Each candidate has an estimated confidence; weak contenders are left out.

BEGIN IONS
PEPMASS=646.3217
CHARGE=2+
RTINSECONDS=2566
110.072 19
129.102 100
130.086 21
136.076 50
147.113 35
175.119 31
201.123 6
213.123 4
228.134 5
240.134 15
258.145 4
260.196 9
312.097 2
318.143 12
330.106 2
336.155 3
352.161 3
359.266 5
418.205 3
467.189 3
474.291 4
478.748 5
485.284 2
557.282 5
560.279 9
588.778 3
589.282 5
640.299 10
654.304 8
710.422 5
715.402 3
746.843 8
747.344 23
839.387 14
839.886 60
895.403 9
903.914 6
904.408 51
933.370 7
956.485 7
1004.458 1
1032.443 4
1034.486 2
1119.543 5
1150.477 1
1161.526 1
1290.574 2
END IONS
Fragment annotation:
ion	m/z
immonium H	110.072
y1-H2O	129.102
y1-NH3	130.086
immonium Y	136.076
y1	147.113
y2	260.196
b3-H2O	318.143
b3	336.155
int. DHV	352.161
y3	359.266
b4	467.189
y4	474.291
y8 2+	478.748
y9 2+	560.279
y6	710.422
b8	933.370
y8	956.485
b9	1032.443
y9	1119.543
Leading candidate: ATYMDHVDVIK
Match confidence: very strong
PTMs: none
Monoisotopic mass: 1290.6278 Da
Matched intensity: 51%
Bond coverage: 8 of 10
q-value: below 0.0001
Source protein: Outer kinetochore KNL1 complex subunit ZWINT (Zwint, Q9CQU5)
Position in protein: 107-117
Neutral mass: 1290.629 Da

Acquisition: The sample was taken from Mus musculus. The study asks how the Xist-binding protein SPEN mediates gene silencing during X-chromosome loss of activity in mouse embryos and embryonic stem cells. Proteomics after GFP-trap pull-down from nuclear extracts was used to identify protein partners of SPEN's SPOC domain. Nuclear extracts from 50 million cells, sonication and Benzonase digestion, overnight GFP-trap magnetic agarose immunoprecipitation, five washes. Sample details: material: nuclear extract; extract: GFP-trap immunoprecipitate. The enzyme used for digestion was trypsin. Instrument: Q Exactive HF-X (fragmentation by HCD).